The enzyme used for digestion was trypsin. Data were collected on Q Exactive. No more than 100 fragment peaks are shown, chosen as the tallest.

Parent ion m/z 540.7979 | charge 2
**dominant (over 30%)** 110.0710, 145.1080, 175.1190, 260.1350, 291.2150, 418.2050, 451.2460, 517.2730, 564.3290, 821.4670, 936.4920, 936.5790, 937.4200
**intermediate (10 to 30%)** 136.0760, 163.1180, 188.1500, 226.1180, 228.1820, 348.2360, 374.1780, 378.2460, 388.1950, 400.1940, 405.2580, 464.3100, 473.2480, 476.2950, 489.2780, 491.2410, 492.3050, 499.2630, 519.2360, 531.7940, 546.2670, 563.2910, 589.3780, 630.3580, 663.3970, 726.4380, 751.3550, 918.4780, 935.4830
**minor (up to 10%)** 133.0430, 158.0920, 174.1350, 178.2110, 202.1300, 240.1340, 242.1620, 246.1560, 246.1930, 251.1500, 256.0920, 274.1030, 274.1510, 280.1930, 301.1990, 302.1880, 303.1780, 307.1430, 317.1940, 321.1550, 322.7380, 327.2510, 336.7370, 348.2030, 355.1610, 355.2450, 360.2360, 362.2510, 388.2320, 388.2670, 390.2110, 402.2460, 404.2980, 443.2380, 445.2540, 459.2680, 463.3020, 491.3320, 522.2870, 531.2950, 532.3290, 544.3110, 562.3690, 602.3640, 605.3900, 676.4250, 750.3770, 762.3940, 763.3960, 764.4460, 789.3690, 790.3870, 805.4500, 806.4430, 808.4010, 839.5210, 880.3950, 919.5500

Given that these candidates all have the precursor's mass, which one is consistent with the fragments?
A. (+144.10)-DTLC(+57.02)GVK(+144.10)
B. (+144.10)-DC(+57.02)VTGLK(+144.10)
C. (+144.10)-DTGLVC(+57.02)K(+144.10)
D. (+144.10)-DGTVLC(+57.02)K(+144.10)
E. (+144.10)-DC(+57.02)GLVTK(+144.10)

(+144.10)-DGTVLC(+57.02)K(+144.10), option D.

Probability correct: 0.90
Explained peaks: imm C(cam) 133.0430, intact tag 145.1080, b1 260.1350, y1 291.2150, a3 390.2110, b3-H2O 400.1940, b3 418.2050, y2 451.2460, a4 489.2780, b4-H2O 499.2630, b4 517.2730, precursor-H2O^2 531.7940, y3 564.3290, a5 602.3640, b5 630.3580, y4 663.3970, a6 762.3940, y5 764.4460, b6 790.3870, y6 821.4670